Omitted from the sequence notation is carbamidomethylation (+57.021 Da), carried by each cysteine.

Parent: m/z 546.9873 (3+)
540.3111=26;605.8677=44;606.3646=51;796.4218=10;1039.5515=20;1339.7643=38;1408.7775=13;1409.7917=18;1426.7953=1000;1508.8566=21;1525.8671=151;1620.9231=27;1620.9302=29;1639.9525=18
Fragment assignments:
ion	m/z
y11 2+	605.8677
y12	1339.7643
y13	1426.7953
y14	1525.8671
y13-H2O	1408.7775
y13-NH3	1409.7917
y14-NH3	1508.8566
y11 2+ isotope	606.3646
Top hit: LVSEVRPQVSGVIQK
Confidence: strong
Modified residues: none | Calculated mass: 1637.9465 Da | Explained intensity: 91% | Bonds covered: 4 of 14 | Protein: Efflux RND transporter periplasmic adaptor subunit (CA606_11515, A0A290MLH1) | Location: 66-80 | Cleavage: one end was not made by the enzyme | Order not fixed by the main ion series: V5-K15

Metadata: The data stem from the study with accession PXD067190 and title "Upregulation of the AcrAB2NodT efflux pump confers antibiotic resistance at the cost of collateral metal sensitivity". Species sampled: Caulobacter vibrioides. Sample details: material: whole cells (total protein fraction). Enzyme: trypsin. Instrument | timsTOF Pro.